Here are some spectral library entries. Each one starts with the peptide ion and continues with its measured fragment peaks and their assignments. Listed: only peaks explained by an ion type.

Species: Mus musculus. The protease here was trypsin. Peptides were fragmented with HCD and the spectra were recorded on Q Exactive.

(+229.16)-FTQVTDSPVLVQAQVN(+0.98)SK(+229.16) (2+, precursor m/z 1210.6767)
-----
#1 m/z 120.081; int 1; ion F immonium
#2 m/z 169.134; int 3; ion internal PV-28
#3 m/z 197.129; int 3; ion internal PV
#4 m/z 228.134; int 1; ion internal QV
#5 m/z 230.113; int 2; ion internal TQ
#6 m/z 230.170; int 44; ion intact tag
#7 m/z 284.160; int 1; ion internal SPV
#8 m/z 310.213; int 2; ion internal PVL
#9 m/z 349.244; int 8; ion a1
#10 m/z 376.276; int 11; ion y1
#11 m/z 377.239; int 14; ion b1
#12 m/z 397.243; int 1; ion internal SPVL
#13 m/z 445.298; int 3; ion y2-18
#14 m/z 450.292; int 3; ion a2
#15 m/z 460.276; int 2; ion b2-18
#16 m/z 463.308; int 100; ion y2
#17 m/z 478.286; int 9; ion b2
#18 m/z 560.327; int 1; ion y3-18
#19 m/z 561.307; int 2; ion y3-17
#20 m/z 578.335; int 24; ion y3
#21 m/z 588.333; int 3; ion b3-18
#22 m/z 606.345; int 22; ion b3
#23 m/z 677.410; int 8; ion y4
#24 m/z 705.413; int 11; ion b4
#25 m/z 788.444; int 2; ion b5-18
#26 m/z 805.463; int 2; ion y5
#27 m/z 806.462; int 4; ion b5
#28 m/z 876.499; int 3; ion y6
#29 m/z 903.475; int 2; ion b6-18
#30 m/z 921.488; int 22; ion b6
#31 m/z 980.526; int 1; ion a7
#32 m/z 987.532; int 2; ion y7-17
#33 m/z 990.507; int 2; ion b7-18
#34 m/z 1004.557; int 2; ion y7
#35 m/z 1008.520; int 8; ion b7
#36 m/z 1176.642; int 1; ion a9
#37 m/z 1204.644; int 3; ion b9
#38 m/z 1317.724; int 2; ion b10
#39 m/z 1318.728; int 2; ion b10 isotope
#40 m/z 1416.791; int 1; ion b11
#41 m/z 1417.797; int 2; ion b11 isotope
-----
How sure: 99%

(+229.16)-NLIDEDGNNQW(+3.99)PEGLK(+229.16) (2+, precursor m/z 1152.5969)
-----
#1 m/z 199.108; int 3; ion internal PE-28
#2 m/z 227.103; int 3; ion internal PE
#3 m/z 230.170; int 100; ion intact tag
#4 m/z 284.124; int 5; ion internal PEG
#5 m/z 316.218; int 21; ion a1
#6 m/z 344.213; int 93; ion b1
#7 m/z 376.275; int 71; ion y1
#8 m/z 429.302; int 36; ion a2
#9 m/z 457.297; int 69; ion b2
#10 m/z 489.360; int 13; ion y2
#11 m/z 542.386; int 10; ion a3
#12 m/z 546.381; int 59; ion y3
#13 m/z 570.381; int 33; ion b3
#14 m/z 657.413; int 3; ion y4-18
#15 m/z 668.383; int 5; ion b4-17
#16 m/z 675.423; int 5; ion y4
#17 m/z 685.408; int 70; ion b4
#18 m/z 754.463; int 3; ion y5-18
#19 m/z 772.476; int 75; ion y5
#20 m/z 786.454; int 4; ion a5
#21 m/z 814.451; int 10; ion b5
#22 m/z 929.476; int 28; ion b6
#23 m/z 945.524; int 15; ion y6-17
#24 m/z 962.549; int 8; ion y6
#25 m/z 1073.579; int 3; ion y7-17
#26 m/z 1100.545; int 5; ion b8
#27 m/z 1144.085; int 3; ion precursor-17(2+)
#28 m/z 1204.650; int 3; ion y8
#29 m/z 1214.586; int 5; ion b9
#30 m/z 1342.646; int 5; ion b10
#31 m/z 1375.720; int 6; ion y10
#32 m/z 1532.711; int 3; ion b11
-----
How sure: 90%

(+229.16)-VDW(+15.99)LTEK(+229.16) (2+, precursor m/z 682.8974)
-----
#1 m/z 102.056; int 4; ion E immonium
#2 m/z 230.171; int 100; ion intact tag
#3 m/z 301.244; int 14; ion a1
#4 m/z 329.239; int 14; ion b1
#5 m/z 376.276; int 33; ion y1
#6 m/z 444.266; int 42; ion b2
#7 m/z 487.311; int 2; ion y2-18
#8 m/z 505.319; int 11; ion y2
#9 m/z 606.367; int 13; ion y3
#10 m/z 646.340; int 10; ion b3
#11 m/z 673.890; int 4; ion precursor-18(2+)
#12 m/z 719.449; int 5; ion y4
#13 m/z 731.432; int 4; ion a4
#14 m/z 759.425; int 5; ion b4
#15 m/z 860.472; int 4; ion b5
#16 m/z 903.515; int 7; ion y5-18
#17 m/z 921.524; int 4; ion y5
#18 m/z 989.516; int 3; ion b6
#19 m/z 1036.557; int 5; ion y6
-----
How sure: 90%